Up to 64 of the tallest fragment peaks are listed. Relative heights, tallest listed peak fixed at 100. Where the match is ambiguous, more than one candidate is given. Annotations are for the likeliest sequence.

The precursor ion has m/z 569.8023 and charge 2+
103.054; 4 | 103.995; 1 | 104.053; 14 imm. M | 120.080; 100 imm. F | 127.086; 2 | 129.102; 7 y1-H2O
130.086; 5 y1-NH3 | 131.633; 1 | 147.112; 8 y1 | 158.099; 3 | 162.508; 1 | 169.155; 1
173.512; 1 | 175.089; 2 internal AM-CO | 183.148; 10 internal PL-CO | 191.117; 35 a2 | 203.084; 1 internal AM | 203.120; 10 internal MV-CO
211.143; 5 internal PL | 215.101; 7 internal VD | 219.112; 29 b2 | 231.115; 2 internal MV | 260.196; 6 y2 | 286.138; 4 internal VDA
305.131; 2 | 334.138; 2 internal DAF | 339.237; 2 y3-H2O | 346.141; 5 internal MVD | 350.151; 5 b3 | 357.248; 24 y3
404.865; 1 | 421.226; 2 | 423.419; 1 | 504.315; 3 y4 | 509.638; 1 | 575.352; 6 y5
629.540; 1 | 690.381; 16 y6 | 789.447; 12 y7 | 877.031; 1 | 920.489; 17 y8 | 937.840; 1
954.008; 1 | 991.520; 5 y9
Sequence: FAMVDAFPLK
ID confidence: very strong, 99%
Next best: none
PTMs: none; Error: +0.7 ppm; Precursor neutral mass: 1137.590 Da

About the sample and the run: Organism of origin: Brugia malayi. Conditions of this sample: material: whole worms; time: adult female; treatment: PNGase F deglycosylation in 18O water; extract: total tryptic peptides (no enrichment). enzyme=trypsin. Fragmentation was carried out by HCD, with Q Exactive as the instrument.